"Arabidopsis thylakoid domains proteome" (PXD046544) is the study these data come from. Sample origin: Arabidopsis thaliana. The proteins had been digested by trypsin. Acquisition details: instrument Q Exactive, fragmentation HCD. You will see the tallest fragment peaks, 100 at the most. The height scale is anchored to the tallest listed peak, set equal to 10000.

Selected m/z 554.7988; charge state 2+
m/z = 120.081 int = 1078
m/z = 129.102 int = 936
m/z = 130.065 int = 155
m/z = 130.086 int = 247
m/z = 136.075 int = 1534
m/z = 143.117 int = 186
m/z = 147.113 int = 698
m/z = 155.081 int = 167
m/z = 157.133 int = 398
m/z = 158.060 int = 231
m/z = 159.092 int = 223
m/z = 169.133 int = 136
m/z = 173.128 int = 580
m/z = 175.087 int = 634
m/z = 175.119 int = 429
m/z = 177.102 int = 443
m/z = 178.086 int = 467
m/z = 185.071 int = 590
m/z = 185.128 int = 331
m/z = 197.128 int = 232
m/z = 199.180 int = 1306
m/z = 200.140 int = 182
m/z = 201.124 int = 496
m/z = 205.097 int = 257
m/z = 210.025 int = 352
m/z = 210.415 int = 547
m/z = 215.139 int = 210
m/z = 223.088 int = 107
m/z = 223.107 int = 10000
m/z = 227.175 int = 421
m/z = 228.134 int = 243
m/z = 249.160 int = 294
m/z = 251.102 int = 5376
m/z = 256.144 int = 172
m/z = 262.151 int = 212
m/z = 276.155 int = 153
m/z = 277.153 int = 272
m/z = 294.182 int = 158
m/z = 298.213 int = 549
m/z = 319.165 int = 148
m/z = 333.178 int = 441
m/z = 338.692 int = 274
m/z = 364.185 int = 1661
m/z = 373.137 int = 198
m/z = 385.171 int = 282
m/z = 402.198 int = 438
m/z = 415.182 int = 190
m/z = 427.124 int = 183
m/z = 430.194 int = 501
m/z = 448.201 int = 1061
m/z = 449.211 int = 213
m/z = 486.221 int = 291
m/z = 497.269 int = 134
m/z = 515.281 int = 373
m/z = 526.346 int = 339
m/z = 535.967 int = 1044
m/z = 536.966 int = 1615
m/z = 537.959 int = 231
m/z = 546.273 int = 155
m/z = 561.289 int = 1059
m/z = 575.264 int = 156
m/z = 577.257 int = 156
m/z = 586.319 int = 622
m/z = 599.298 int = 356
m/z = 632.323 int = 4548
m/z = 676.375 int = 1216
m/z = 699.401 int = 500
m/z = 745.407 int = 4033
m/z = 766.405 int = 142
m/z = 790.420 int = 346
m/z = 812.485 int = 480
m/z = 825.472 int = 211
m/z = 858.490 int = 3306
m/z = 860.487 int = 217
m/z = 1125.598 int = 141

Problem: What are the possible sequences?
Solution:
1. SYLIAIS[Formyl]GEK (90%)

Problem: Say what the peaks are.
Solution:
y1	147.113
y2	276.155
y3	333.178
y4	448.201
y5	561.289
y6	632.323
y7	745.407
y8	858.490
b2	251.102
b3	364.185
y1-H2O	129.102
y1-NH3	130.086
y4-H2O	430.194
a2	223.107
int. IA-CO	157.133
int. IA	185.128
int. LI-CO	199.180
int. LI	227.175
int. YL-CO	249.160
int. YL	277.153
int. LIA	298.213
int. IS[Formyl]GE	415.182
immonium Y	136.075